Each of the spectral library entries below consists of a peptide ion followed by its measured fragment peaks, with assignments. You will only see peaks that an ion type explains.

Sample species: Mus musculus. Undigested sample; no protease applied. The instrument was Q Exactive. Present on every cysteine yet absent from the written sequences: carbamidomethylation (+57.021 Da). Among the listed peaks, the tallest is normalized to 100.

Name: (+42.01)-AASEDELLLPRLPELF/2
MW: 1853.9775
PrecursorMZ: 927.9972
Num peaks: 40
102.06 2 E immonium
120.08 5 F immonium
166.09 1 y1
185.09 4 b2
199.07 3 internal SE-H2O
199.11 1 internal PE-CO
217.08 1 internal SE
227.10 5 internal PE
245.08 2 internal ED
254.11 6 b3-H2O
254.16 2 internal PR
272.12 5 b3
279.17 2 y2
332.11 6 internal SED
340.18 3 internal LPE
358.16 2 internal DEL
367.24 2 internal LPR
374.12 3 internal EDE
383.15 12 b4-H2O
401.17 9 b4
403.14 8 internal ASED
461.15 6 internal SEDE
487.25 2 y4-H2O
498.18 1 b5-H2O
505.26 5 y4
516.19 12 b5
593.34 5 internal PRLPE
617.24 1 a6
627.22 3 b6-H2O
645.23 38 b6
706.42 8 internal PRLPEL
740.32 2 b7-H2O
758.32 22 b7
774.45 2 y6
871.50 100 y7
984.59 35 y8
1097.67 19 y9
1210.76 3 y10
1322.73 2 a12
1350.72 3 b12
Estimated confidence: 99%

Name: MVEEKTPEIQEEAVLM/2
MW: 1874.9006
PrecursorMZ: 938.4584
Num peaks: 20
102.05 32 E immonium
104.05 21 M immonium
203.12 71 a2
231.12 57 b2
263.14 73 y2
330.13 30 internal EEA
340.19 20 internal PEI
360.16 20 b3
387.15 31 internal QEE
529.26 39 b9²⁺
617.29 20 b5
718.34 66 b6
807.39 21 b14²⁺
944.44 31 b8
1057.52 42 b9
1185.58 72 b10
1314.63 73 b11
1425.64 36 b12-H2O
1443.66 96 b12
1514.69 100 b13
Estimated confidence: 99%